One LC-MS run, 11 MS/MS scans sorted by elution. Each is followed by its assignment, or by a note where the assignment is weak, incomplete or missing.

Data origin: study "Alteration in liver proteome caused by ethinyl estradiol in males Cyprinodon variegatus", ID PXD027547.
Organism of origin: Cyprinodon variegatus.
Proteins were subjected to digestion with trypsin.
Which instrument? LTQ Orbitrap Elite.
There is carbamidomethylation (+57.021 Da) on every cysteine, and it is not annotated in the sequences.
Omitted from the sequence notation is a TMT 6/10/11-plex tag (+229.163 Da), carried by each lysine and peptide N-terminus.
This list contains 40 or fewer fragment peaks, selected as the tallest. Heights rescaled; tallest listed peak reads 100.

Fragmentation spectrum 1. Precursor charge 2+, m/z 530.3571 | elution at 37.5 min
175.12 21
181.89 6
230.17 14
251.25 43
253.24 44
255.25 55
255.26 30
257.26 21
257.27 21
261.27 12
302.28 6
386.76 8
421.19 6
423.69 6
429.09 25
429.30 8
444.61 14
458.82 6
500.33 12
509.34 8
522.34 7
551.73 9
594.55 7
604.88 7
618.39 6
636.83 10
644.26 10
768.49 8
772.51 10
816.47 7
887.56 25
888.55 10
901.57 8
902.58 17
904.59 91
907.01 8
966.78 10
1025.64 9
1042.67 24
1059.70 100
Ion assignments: nothing assigned
Candidates, best first: no reliable match

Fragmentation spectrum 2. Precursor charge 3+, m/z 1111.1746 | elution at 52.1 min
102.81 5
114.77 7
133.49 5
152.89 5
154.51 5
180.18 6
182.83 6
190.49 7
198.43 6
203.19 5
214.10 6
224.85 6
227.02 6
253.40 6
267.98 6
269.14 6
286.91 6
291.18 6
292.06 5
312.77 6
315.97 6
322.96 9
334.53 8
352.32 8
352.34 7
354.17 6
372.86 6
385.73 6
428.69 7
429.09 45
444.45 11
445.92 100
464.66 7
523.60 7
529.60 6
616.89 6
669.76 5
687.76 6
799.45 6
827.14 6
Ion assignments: nothing assigned
Candidates, best first: no confident match

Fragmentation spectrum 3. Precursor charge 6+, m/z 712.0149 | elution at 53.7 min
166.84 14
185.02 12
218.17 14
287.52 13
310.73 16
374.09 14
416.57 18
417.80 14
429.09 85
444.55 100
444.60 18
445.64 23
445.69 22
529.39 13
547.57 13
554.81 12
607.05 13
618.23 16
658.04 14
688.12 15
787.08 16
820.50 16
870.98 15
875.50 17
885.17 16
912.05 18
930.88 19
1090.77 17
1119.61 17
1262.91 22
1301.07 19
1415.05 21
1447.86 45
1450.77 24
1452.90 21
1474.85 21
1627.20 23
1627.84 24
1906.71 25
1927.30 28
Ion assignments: nothing assigned
Candidates, best first: unassigned

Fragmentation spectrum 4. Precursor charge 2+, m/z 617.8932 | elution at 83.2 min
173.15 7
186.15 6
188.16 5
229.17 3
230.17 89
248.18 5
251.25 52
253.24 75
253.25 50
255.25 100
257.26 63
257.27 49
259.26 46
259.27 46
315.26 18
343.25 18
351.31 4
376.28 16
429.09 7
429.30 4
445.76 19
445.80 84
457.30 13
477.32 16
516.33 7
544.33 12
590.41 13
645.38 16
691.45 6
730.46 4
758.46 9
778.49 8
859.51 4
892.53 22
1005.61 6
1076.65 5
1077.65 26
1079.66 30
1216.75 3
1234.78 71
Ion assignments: cleaved tag (230.17), prec (1234.78), y6 (892.53), a1 (315.26), b1 (343.25), y2 (477.32), y1 (376.28), b4 (645.38), y3 (590.41), b2 (457.30), b3 (544.33), b5 (758.46), y5 (778.49), a3 (516.33), y4 (691.45), b6 (859.51), a2 (429.30)
Candidates, best first:
  INSTLTK [fairly high]

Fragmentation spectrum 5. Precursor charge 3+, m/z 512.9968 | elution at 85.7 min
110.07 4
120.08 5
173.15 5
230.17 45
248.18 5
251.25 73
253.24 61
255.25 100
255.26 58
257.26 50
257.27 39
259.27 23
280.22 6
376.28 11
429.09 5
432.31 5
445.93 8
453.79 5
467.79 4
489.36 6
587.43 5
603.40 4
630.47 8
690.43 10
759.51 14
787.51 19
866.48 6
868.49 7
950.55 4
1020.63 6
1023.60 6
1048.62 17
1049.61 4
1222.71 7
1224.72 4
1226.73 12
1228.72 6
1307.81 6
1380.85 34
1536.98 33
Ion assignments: cleaved tag (230.17), prec (1536.98), b3 (787.51), b5 (1048.62), a3 (759.51), y1 (376.28), a2 (630.47), a5 (1020.63), y2 (489.36), imm. F (120.08), b1 (587.43), y6 (950.55), y3 (603.40), b4^2 (467.79)
Candidates, best first:
  KAEFNLK [medium]

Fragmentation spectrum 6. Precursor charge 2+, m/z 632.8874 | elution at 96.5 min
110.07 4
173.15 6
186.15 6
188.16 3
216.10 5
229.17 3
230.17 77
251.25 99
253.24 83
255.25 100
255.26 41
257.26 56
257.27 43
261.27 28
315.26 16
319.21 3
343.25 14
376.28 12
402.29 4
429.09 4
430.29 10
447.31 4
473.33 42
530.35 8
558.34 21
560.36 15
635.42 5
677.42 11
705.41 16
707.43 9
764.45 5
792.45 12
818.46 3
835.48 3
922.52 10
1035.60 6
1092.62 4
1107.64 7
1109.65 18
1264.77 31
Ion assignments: cleaved tag (230.17), y2 (473.33), prec (1264.77), b3 (558.34), a1 (315.26), b4 (705.41), y3 (560.36), b1 (343.25), y1 (376.28), b5 (792.45), a4 (677.42), y6 (922.52), b2 (430.29), y4 (707.43), a3 (530.35), a5 (764.45), a2 (402.29), y5 (835.48), y5-NH3 (818.46)
Candidates, best first:
  LSQFSPK [low]
  LQSFSPK [very low]
Two adjacent residues could be the other way round.

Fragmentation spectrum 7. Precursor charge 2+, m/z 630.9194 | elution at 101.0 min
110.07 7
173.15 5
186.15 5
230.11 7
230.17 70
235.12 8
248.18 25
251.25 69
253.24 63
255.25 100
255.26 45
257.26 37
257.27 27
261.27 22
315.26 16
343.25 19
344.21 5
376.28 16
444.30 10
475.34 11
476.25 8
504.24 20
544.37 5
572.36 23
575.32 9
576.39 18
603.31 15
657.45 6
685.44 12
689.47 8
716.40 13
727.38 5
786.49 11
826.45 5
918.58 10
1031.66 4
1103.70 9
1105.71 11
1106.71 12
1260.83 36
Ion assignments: cleaved tag (230.17), prec (1260.83), b3 (572.36), b1 (343.25), y3 (576.39), y1 (376.28), a1 (315.26), b4 (685.44), y2 (475.34), b5 (786.49), b2 (444.30), y6 (918.58), y4 (689.47), a4 (657.45), a3 (544.37)
Candidates, best first:
  LTQITVK [fairly high]

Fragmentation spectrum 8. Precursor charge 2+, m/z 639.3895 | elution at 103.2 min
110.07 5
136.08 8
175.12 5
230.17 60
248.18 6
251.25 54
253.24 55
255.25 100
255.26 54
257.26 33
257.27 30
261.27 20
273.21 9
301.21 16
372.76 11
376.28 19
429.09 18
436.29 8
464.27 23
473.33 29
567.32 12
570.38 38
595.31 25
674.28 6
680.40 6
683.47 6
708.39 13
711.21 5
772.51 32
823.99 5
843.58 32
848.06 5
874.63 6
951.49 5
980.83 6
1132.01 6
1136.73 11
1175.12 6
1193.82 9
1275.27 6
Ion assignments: cleaved tag (230.17), y3 (570.38), y2 (473.33), b3 (595.31), b2 (464.27), y1 (376.28), b1 (301.21), b4 (708.39), a3 (567.32), a1 (273.21), imm. Y (136.08), y4 (683.47), a4 (680.40)
Candidates, best first:
  AYMLPPK [fairly high]

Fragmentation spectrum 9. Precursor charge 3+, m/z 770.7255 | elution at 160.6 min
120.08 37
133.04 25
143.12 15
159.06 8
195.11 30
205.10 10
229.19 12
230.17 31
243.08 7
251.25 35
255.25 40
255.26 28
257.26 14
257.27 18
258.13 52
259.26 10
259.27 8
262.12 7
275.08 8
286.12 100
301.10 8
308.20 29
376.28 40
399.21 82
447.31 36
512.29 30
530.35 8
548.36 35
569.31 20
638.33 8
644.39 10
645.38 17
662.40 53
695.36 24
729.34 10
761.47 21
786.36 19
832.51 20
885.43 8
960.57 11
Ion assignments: nothing assigned
Candidates, best first: unassigned

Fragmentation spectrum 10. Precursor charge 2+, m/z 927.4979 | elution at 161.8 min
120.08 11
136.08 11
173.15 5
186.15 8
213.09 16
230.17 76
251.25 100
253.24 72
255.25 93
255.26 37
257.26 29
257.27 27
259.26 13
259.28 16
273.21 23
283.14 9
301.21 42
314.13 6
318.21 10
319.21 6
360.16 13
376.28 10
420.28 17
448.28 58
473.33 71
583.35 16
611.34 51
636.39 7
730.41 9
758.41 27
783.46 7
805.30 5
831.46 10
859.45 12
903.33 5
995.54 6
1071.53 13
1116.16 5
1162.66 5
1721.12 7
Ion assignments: nothing assigned
Candidates, best first: no reliable match

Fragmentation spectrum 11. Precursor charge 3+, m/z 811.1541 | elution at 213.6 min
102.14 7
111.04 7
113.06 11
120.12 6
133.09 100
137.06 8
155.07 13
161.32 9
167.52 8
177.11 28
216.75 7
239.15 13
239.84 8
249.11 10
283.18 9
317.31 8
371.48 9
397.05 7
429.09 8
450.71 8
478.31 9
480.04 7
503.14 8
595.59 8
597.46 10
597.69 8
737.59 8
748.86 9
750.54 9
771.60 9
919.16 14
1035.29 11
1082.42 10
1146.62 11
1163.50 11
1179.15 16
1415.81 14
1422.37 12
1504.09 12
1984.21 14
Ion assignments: nothing assigned
Candidates, best first: unassigned